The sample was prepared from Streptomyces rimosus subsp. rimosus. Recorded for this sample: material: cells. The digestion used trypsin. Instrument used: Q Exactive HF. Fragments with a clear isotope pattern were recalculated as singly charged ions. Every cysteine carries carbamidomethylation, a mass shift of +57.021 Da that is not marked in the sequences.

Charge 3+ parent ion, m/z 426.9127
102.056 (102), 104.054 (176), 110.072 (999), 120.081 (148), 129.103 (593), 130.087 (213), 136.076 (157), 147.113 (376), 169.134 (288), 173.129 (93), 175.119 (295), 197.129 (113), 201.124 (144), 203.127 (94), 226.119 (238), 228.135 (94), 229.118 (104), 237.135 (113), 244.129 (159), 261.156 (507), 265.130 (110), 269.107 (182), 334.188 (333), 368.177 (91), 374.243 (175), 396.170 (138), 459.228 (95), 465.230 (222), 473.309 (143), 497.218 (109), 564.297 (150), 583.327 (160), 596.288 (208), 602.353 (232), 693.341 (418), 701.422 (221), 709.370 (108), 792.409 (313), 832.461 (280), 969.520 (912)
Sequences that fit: {"IPVHMVEVINK": 0.99}
Formula: C58H99N15O15S; Precursor error: -0.2 ppm; Bonds covered: 9 of 10; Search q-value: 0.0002; Measured neutral mass: 1277.716 Da
What each peak is:
| m/z | ion |
|---|---|
| 102.056 | imm. E |
| 104.054 | imm. M |
| 110.072 | imm. H |
| 129.103 | y1-H2O |
| 130.087 | y1-NH3 |
| 147.113 | y1 |
| 169.134 | internal PV-CO |
| 197.129 | internal PV |
| 201.124 | internal VE-CO |
| 228.135 | internal IN |
| 229.118 | internal VE |
| 237.135 | internal VH |
| 244.129 | y2-NH3 |
| 261.156 | y2 |
| 269.107 | internal HM |
| 334.188 | internal PVH |
| 368.177 | internal VHM |
| 374.243 | y3 |
| 459.228 | internal MVEV |
| 465.230 | internal PVHM |
| 473.309 | y4 |
| 497.218 | internal HMVE |
| 564.297 | internal PVHMV |
| 583.327 | y10++ |
| 602.353 | y5 |
| 693.341 | internal PVHMVE |
| 701.422 | y6 |
| 832.461 | y7 |
| 969.520 | y8 |